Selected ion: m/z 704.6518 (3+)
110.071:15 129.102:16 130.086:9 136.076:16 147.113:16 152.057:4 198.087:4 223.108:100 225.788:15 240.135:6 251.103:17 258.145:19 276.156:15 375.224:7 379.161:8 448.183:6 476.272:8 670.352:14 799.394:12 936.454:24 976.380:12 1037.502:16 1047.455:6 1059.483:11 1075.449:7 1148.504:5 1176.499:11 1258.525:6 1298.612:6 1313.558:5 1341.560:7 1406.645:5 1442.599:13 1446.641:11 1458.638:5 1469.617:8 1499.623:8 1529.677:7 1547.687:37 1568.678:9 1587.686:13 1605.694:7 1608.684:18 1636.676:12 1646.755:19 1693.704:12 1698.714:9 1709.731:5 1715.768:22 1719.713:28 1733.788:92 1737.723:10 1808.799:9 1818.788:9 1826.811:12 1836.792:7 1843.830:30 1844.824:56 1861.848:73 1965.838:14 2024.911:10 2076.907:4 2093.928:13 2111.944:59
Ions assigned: none made
Plausible peptides: unassigned
Neutral mass: 2110.934 Da

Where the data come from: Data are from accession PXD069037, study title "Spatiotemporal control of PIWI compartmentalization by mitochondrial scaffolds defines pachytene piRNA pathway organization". The sample was prepared from Mus musculus. Sample conditions: material: testis; genotype: wild type; time: adult; extract: immunoprecipitate. Proteins were proteolysed with trypsin. The mass spectrometer was Q Exactive. Charge deconvolution was applied to those fragments whose charge was readable.